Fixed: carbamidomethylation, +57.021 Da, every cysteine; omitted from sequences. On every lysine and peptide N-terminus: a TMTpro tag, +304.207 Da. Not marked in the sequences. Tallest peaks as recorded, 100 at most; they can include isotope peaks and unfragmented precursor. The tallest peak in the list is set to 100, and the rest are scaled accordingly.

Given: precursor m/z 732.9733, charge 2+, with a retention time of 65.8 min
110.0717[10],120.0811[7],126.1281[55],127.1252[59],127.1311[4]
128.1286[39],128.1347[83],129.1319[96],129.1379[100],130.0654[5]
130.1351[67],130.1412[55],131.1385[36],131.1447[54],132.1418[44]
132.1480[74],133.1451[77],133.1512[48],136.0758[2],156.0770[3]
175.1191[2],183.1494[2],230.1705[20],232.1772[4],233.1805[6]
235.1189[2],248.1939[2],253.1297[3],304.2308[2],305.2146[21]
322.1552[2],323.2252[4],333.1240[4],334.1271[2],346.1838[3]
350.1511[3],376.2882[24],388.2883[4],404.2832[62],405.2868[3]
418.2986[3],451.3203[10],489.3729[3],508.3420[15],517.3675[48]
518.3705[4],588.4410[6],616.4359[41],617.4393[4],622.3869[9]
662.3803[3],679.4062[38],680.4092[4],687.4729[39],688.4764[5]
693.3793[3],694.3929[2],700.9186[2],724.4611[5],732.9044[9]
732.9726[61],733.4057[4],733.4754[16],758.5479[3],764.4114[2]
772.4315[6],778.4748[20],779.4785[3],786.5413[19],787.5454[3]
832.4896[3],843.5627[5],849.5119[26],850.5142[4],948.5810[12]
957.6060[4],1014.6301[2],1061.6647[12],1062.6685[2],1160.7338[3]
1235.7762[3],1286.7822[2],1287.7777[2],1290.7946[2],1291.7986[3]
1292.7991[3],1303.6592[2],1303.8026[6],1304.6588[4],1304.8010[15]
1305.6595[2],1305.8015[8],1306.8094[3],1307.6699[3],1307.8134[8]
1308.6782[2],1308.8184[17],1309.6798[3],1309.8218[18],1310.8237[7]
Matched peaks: 126.1281 tag reporter, 127.1252 tag reporter, 127.1311 tag reporter, 128.1286 tag reporter, 128.1347 tag reporter, 129.1319 tag reporter, 129.1379 tag reporter, 130.1351 tag reporter, 130.1412 tag reporter, 131.1385 tag reporter, 131.1447 tag reporter, 132.1418 tag reporter, 132.1480 tag reporter, 133.1451 tag reporter, 133.1512 tag reporter, 305.2146 cleaved tag, 376.2882 a1+, 404.2832 b1+, 405.2868 b1+ isotope, 451.3203 y1+, 489.3729 a2+, 508.3420 y2+, 517.3675 b2+, 518.3705 b2+ isotope, 588.4410 a3+, 616.4359 b3+, 617.4393 b3+ isotope, 622.3869 y3+, 662.3803 y4-NH3+, 679.4062 y4+, 680.4092 y4+ isotope, 687.4729 b4+, 688.4764 b4+ isotope, 724.4611 precursor-NH3++, 732.9726 precursor++, 733.4754 precursor++ isotope, 758.5479 a5+, 778.4748 y5+, 779.4785 y5+ isotope, 786.5413 b5+, 787.5454 b5+ isotope, 832.4896 y6-NH3+, 843.5627 b6+, 849.5119 y6+, 850.5142 y6+ isotope, 948.5810 y7+, 957.6060 b7+, 1014.6301 b8+, 1061.6647 y8+, 1062.6685 y8+ isotope
Ranking: {"VLVAVGNGK": "99%"}
Modified residues: only the fixed ones
Monoisotopic mass: 1463.9321 Da
Mass error: -0.0 ppm
Matched intensity: 86%
Bonds covered: 8 of 8
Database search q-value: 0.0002
Species: Homo sapiens
Measured neutral mass: 1463.932 Da
Residues the ladder does not order: none

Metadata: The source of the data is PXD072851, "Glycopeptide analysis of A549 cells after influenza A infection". Experimental condition: organism: Homo sapiens; influenza A virus; strain: A549; material: cells; fraction: F13. The peptides come from proteins digested with trypsin. Dissociation method: HCD.